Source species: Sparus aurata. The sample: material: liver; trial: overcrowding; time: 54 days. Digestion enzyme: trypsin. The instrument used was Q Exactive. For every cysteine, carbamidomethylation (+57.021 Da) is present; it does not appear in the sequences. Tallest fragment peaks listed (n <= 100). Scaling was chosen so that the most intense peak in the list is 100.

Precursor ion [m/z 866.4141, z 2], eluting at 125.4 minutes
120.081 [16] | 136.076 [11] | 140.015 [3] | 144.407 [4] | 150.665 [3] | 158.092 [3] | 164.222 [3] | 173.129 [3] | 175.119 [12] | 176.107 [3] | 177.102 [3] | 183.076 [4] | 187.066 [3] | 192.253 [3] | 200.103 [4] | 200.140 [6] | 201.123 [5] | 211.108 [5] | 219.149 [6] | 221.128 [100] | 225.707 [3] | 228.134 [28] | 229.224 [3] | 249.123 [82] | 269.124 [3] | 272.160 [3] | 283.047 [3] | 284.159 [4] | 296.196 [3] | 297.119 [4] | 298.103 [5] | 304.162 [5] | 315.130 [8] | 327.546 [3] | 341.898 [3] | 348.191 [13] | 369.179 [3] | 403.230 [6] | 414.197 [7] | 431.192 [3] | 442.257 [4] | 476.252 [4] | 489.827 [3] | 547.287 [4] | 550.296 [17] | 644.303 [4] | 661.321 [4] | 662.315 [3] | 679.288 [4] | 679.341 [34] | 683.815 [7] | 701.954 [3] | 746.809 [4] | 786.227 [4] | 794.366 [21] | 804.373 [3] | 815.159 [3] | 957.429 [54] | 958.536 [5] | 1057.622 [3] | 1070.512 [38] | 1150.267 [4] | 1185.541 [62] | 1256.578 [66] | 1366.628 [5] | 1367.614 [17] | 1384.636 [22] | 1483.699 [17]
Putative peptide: TFVQADIYDEFVER
Match confidence: confident
Modified residues: none | Backbone bonds with an ion: 12 of 13 | Protein match: aldehyde dehydrogenase (NAD(+)) (ALDH2, A0A671XID6) | Position in protein: 329-342 | Organism: Sparus aurata | Order not fixed by the main ion series: T1-F2
Peak annotations: 120.08 -> imm(F); 136.08 -> imm(Y); 158.09 -> y1-NH3; 175.12 -> y1; 200.10 -> internal-QA; 200.14 -> internal-VQ-CO; 221.13 -> a2; 228.13 -> internal-VQ; 249.12 -> b2; 304.16 -> y2; 315.13 -> internal-QAD; 348.19 -> b3; 403.23 -> y3; 414.20 -> internal-VQAD; 476.25 -> b4; 547.29 -> b5; 550.30 -> y4; 644.30 -> b6-H2O; 662.32 -> b6; 679.34 -> y5; 683.82 -> y11-H2O++; 794.37 -> y6; 957.43 -> y7; 1070.51 -> y8; 1185.54 -> y9; 1256.58 -> y10; 1366.63 -> y11-H2O; 1367.61 -> y11-NH3; 1384.64 -> y11; 1483.70 -> y12